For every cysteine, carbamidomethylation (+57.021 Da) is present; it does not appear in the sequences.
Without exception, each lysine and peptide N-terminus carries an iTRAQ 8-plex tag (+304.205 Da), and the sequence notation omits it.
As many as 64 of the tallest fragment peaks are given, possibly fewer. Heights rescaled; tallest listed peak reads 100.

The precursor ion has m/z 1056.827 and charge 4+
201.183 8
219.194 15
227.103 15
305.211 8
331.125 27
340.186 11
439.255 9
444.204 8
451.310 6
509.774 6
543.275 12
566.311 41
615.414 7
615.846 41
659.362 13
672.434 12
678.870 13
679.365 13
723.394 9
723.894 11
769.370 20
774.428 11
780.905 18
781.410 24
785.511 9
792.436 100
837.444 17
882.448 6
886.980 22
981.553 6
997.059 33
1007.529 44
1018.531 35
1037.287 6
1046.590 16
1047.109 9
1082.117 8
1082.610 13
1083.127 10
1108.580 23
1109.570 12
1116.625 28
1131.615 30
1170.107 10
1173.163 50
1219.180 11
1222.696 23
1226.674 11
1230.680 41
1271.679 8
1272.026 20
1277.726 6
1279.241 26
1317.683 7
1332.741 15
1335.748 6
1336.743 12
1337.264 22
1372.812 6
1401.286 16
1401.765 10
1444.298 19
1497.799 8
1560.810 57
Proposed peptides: no reliable match

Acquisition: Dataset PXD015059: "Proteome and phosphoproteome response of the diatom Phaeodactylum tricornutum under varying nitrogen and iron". Taxonomy: Phaeodactylum tricornutum. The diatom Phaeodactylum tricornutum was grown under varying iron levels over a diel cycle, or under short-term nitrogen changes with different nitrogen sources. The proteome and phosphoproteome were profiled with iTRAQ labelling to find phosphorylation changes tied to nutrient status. Conditions of this sample: material: cells. The peptides come from proteins digested with trypsin. Source instrument: LTQ Orbitrap Velos.